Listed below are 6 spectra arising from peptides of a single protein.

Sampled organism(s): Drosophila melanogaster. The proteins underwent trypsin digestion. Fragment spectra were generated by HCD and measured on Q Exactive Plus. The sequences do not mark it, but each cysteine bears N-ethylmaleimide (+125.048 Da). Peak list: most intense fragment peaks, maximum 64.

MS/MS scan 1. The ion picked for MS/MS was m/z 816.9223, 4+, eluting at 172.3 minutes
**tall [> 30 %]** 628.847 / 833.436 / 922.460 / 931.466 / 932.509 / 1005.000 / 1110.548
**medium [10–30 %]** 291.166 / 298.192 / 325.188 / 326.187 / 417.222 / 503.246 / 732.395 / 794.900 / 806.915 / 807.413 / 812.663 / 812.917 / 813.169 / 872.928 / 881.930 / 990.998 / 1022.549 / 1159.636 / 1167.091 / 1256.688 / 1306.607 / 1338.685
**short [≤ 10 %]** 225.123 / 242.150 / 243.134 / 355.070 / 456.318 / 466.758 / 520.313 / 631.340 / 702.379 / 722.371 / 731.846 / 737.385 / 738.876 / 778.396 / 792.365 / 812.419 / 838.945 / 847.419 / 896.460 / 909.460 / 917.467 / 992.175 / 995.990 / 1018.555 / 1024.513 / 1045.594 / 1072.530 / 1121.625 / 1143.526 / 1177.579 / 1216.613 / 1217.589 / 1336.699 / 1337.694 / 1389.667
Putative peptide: RLNSPCLLVTNHDSSVFPNLVTTKPDGSK - confident, 99%
Fragment annotation: 1005.000 [b17 2+]; 833.436 [y8]; 931.466 [b16 2+]; 1110.548 [b19 2+]; 932.509 [y9]; 922.460 [b16-H2O 2+]; 628.847 [y12 2+]; 503.246 [y5]; 812.917 [precursor-NH3 4+ isotope]; 881.930 [b15 2+]; 813.169 [precursor-NH3 4+ 2nd isotope]; 1159.636 [y11]; 812.663 [precursor-NH3 4+]; 291.166 [y3]; 732.395 [y7]; 417.222 [y8 2+]; 325.188 [PNL internal]; 1022.549 [b8]; 1256.688 [y12]; 794.900 [b13 2+]; 872.928 [b15-H2O 2+]; 1167.091 [b20 2+]; 909.460 [b7]; 1045.594 [y10]; 466.758 [y9 2+]; 778.396 [b20 3+]; 631.340 [y6]; 1121.625 [b9]; 1337.694 [b11 isotope]; 1336.699 [b11]; 992.175 [b26 3+]; 995.990 [b17-H2O 2+]; 702.379 [y13 2+]; 838.945 [y16 2+]; 896.460 [y17 2+]; 812.419 [precursor-H2O 4+]; 1216.613 [b21 2+]; 737.385 [b12 2+]; 1072.530 [y20 2+]

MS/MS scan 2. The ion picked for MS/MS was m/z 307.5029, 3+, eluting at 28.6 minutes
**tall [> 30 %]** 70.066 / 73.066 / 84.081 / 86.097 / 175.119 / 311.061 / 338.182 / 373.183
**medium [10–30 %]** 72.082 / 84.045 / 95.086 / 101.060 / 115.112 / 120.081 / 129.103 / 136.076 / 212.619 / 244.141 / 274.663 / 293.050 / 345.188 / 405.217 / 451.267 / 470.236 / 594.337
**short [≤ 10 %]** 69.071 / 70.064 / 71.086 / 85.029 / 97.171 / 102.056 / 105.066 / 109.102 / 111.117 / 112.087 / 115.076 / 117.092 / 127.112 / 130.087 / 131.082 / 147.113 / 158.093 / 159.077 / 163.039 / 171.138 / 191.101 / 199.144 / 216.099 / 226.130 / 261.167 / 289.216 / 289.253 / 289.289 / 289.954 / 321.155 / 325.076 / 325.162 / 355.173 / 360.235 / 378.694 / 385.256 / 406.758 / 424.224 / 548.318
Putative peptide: RSEPLYR - confident, 99%
Fragment annotation: 70.066 [imm P]; 86.097 [imm L/I]; 338.182 [y2]; 373.183 [b3]; 175.119 [y1]; 451.267 [y3]; 274.663 [y4 2+]; 84.045 [imm E-H2O]; 244.141 [b2]; 470.236 [b4]; 136.076 [imm Y]; 345.188 [a3]; 102.056 [imm E]; 112.087 [imm R-NH3]; 321.155 [y2-NH3]; 158.093 [y1-NH3]; 355.173 [b3-H2O]; 226.130 [b2-H2O]; 548.318 [y4]

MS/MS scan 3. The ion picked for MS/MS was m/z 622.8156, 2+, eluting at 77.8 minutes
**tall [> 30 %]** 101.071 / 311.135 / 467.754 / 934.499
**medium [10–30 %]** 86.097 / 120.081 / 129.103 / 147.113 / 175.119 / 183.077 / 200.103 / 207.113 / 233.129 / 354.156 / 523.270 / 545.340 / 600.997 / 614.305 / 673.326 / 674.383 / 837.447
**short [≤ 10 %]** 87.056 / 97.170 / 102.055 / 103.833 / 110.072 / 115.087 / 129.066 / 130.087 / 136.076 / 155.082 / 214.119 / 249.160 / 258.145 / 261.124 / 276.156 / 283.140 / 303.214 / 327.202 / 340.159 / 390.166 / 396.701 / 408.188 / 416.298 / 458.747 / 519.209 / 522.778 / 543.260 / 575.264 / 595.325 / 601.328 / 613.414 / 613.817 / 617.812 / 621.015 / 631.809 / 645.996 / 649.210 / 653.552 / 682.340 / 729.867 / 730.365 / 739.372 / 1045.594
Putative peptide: [Gln->pyro-Glu]-QAQPYEEIKR - confident, 99%
Fragment annotation: 467.754 [y7 2+]; 934.499 [y7]; 311.135 [b3]; 101.071 [imm Q]; 86.097 [imm L/I]; 674.383 [y5]; 175.119 [y1]; 614.305 [precursor-NH3 2+]; 837.447 [y6]; 523.270 [y8-NH3 2+]; 183.077 [b2]; 233.129 [PY-CO internal]; 200.103 [AQ internal]; 545.340 [y4]; 522.778 [y8-H2O 2+]; 416.298 [y3]; 390.166 [PYE internal]; 136.076 [imm Y]; 283.140 [a3]; 303.214 [y2]; 408.188 [b4]; 261.124 [PY internal]; 519.209 [PYEE internal]; 458.747 [y7-H2O 2+]; 613.817 [precursor-H2O 2+]; 155.082 [a2]; 102.055 [imm E]

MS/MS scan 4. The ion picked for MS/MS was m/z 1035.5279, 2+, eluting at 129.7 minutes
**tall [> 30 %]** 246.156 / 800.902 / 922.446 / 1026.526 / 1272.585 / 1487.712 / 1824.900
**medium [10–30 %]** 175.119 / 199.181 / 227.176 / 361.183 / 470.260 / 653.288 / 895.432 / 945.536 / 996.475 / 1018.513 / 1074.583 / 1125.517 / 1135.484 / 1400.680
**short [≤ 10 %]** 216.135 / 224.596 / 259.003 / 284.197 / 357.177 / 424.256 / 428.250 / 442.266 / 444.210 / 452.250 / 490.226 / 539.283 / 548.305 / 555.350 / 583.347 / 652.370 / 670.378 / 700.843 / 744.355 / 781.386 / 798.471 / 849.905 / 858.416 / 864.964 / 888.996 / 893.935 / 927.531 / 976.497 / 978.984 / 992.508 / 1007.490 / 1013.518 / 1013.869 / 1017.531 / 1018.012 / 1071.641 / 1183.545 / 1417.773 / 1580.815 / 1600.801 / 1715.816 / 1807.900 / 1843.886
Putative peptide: LLGADLSKFETNKYEDAR - confident, 99%
Fragment annotation: 246.156 [y2]; 1272.585 [y10]; 1026.526 [precursor-H2O 2+]; 922.446 [y16 2+]; 1824.900 [b16]; 800.902 [y13 2+]; 1487.712 [y12]; 1125.517 [y9]; 1400.680 [y11]; 470.260 [b5]; 996.475 [y8]; 175.119 [y1]; 361.183 [y3]; 653.288 [y5]; 895.432 [y7]; 945.536 [b9]; 199.181 [a2]; 1074.583 [b10]; 227.176 [b2]; 744.355 [y12 2+]; 978.984 [y17 2+]; 555.350 [a6]; 1843.886 [y16]; 1600.801 [y13]; 357.177 [LGAD internal]; 858.416 [y14 2+]; 490.226 [y4]; 583.347 [b6]; 798.471 [b8]; 452.250 [b5-H2O]; 781.386 [y6]; 893.935 [y15 2+]; 927.531 [b9-H2O]; 1417.773 [b13]; 216.135 [SK internal]; 700.843 [y11 2+]; 1715.816 [y14]; 284.197 [b3]; 442.266 [a5]; 652.370 [b7-H2O]; 849.905 [y14-NH3 2+]; 670.378 [b7]

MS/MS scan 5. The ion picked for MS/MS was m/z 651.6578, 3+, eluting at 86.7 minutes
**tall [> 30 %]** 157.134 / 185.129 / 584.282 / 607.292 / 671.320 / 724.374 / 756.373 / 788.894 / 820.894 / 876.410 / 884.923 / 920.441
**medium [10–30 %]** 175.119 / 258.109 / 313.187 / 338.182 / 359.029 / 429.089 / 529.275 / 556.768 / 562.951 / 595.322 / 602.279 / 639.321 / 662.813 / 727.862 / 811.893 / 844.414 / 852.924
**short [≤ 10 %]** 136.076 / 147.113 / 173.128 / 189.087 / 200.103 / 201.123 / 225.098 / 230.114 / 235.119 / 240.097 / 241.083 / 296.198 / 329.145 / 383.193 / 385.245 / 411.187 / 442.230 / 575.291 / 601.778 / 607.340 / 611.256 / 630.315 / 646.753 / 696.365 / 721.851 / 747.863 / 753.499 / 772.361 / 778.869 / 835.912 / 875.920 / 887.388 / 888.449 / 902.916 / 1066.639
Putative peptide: LAQEGLQTSNAFM[Oxidation]GASRR - confident, 99%
Fragment annotation: 756.373 [y14 2+]; 820.894 [y15 2+]; 884.923 [y16 2+]; 671.320 [y12 2+]; 724.374 [y14-CH4SO 2+]; 876.410 [y16-NH3 2+]; 607.292 [y11 2+]; 788.894 [y15-CH4SO 2+]; 185.129 [b2]; 157.134 [a2]; 920.441 [y17 2+]; 727.862 [y13 2+]; 852.924 [y16-CH4SO 2+]; 313.187 [b3]; 175.119 [y1]; 662.813 [y12-NH3 2+]; 811.893 [y15-H2O 2+]; 639.321 [y12-CH4SO 2+]; 258.109 [QE internal]; 556.768 [y10 2+]; 575.291 [y11-CH4SO 2+]; 888.449 [y17-CH4SO 2+]; 230.114 [QT internal]; 189.087 [TS internal]; 200.103 [AQ internal]; 747.863 [y14-NH3 2+]; 329.145 [AQE internal]; 875.920 [y16-H2O 2+]; 240.097 [QE-H2O internal]; 442.230 [b4]

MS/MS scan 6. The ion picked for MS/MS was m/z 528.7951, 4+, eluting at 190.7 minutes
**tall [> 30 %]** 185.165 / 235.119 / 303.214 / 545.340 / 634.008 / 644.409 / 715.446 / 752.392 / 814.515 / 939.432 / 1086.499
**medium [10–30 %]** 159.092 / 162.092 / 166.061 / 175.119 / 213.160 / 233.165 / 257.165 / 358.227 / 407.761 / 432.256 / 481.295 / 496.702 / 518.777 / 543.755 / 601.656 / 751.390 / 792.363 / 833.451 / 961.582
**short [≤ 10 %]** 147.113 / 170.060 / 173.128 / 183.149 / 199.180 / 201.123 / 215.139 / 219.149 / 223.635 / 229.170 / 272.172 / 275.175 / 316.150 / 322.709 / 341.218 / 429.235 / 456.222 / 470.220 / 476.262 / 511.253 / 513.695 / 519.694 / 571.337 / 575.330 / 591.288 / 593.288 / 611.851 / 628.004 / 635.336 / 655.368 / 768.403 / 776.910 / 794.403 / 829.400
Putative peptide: VLPHLQDSGGFFVAVLEKR - confident, 99%
Fragment annotation: 185.165 [a2]; 715.446 [y6]; 644.409 [y5]; 814.515 [y7]; 235.119 [PH internal]; 545.340 [y4]; 634.008 [y17 3+]; 303.214 [y2]; 213.160 [b2]; 175.119 [y1]; 833.451 [y15 2+]; 961.582 [y8]; 432.256 [y3]; 358.227 [y6 2+]; 601.656 [y16 3+]; 407.761 [y7 2+]; 481.295 [y8 2+]; 591.288 [PHLQD internal]; 776.910 [y14 2+]; 322.709 [y5 2+]; 655.368 [y12 2+]; 611.851 [y11 2+]; 476.262 [PHLQ internal]; 768.403 [y14-NH3 2+]

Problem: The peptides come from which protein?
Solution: tRNA (cytosine(34)-C(5))-methyltransferase (Nsun2, Q9W4M9).

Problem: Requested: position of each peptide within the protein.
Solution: QAQPYEEIKR (28-37), RSEPLYR (138-144), RLNSPCLLVTNHDSSVFPNLVTTKPDGSK (231-259), VLPHLQDSGGFFVAVLEKR (414-432), LAQEGLQTSNAFMGASRR (574-591), LLGADLSKFETNKYEDAR (670-687).

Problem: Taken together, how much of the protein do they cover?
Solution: Coverage: 101 of 746 residues, 14%.